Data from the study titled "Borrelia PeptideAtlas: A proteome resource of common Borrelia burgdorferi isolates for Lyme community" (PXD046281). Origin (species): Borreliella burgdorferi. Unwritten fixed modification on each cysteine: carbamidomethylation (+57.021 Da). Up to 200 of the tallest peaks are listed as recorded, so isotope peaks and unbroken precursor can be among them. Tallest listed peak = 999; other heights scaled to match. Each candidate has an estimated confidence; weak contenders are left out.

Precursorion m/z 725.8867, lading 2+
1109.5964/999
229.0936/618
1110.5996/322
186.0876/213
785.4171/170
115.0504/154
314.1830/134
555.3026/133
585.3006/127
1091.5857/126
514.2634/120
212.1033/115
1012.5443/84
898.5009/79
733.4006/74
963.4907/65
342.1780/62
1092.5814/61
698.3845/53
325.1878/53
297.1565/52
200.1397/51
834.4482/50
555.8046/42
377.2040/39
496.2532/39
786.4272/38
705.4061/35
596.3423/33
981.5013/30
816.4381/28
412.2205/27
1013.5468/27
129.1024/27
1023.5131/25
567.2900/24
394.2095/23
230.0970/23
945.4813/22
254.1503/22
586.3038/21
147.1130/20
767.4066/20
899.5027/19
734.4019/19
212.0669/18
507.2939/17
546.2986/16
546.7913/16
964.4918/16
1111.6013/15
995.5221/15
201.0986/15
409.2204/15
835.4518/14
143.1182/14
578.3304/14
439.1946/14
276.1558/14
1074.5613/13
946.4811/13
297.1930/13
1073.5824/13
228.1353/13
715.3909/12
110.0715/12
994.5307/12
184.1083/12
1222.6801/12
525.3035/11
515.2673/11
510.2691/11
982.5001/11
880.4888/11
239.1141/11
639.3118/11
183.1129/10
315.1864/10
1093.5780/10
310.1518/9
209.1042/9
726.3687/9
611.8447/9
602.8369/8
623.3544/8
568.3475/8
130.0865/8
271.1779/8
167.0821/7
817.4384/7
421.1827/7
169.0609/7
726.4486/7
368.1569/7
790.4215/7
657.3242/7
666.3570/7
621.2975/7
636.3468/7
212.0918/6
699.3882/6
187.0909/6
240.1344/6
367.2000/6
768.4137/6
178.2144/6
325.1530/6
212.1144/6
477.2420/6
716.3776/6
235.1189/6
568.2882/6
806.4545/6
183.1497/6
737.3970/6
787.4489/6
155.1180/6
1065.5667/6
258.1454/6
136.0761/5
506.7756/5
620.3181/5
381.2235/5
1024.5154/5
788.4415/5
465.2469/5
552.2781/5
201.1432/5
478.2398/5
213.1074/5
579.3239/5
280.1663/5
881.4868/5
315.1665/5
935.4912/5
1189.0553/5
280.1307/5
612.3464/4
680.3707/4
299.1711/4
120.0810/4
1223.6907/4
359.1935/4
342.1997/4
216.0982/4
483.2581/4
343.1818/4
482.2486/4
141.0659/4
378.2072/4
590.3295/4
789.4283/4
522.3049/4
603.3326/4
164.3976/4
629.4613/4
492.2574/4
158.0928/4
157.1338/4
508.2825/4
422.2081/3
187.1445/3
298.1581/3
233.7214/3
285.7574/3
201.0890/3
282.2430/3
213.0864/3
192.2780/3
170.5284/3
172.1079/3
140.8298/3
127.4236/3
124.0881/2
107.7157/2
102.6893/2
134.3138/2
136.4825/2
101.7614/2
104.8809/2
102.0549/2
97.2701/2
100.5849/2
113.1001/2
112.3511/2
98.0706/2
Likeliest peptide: [Acetyl]-AN[Deamidated]IPNISIAHTEK 85%
Formula: C63H103N17O22
Theoretical neutral mass: 1449.7464 Da
Error: +8.6 ppm
Measured neutral mass: 1449.759 Da
Matched peaks:
102.0549 → E immonium
110.0715 → H immonium
129.1024 → y1-18
130.0865 → y1-17
147.1130 → y1
184.1083 → internal PN-28
200.1397 → internal NI-28
201.0890 → a2
201.1432 → internal NI-28 isotope
209.1042 → internal AH
212.1033 → internal PN
213.1074 → internal PN isotope
228.1353 → internal NI
239.1141 → internal HT
258.1454 → y2-18
276.1558 → y2
297.1565 → internal NIS-18
298.1581 → internal NIS-18 isotope
310.1518 → internal AHT
315.1665 → internal NIS
325.1878 → internal IPN
359.1935 → y3-18
368.1569 → internal HTE
377.2040 → y3
378.2072 → y3 isotope
409.2204 → internal SIAH
412.2205 → internal PNIS
439.1946 → internal AHTE
496.2532 → y4-18
506.7756 → y9^2+
514.2634 → y4
515.2673 → y4 isotope
525.3035 → internal PNISI
546.2986 → y10-18^2+
546.7913 → y10-17^2+
555.3026 → y10^2+
555.8046 → y10^2+ isotope
567.2900 → y5-18
568.2882 → y5-18 isotope
585.3006 → y5
586.3038 → y5 isotope
596.3423 → internal PNISIA
602.8369 → y11-18^2+
603.3326 → y11-18^2+ isotope
611.8447 → y11^2+
612.3464 → y11^2+ isotope
680.3707 → y6-18
698.3845 → y6
699.3882 → y6 isotope
767.4066 → y7-18
768.4137 → y7-18 isotope
785.4171 → y7
786.4272 → y7 isotope
880.4888 → y8-18
881.4868 → y8-18 isotope
898.5009 → y8
899.5027 → y8 isotope
994.5307 → y9-18
995.5221 → y9-17
1012.5443 → y9
1013.5468 → y9 isotope
1074.5613 → b10
1091.5857 → y10-18
1092.5814 → y10-18 isotope
1093.5780 → y10-18 2nd isotope
1109.5964 → y10
1110.5996 → y10 isotope
1111.6013 → y10 2nd isotope
1222.6801 → y11
1223.6907 → y11 isotope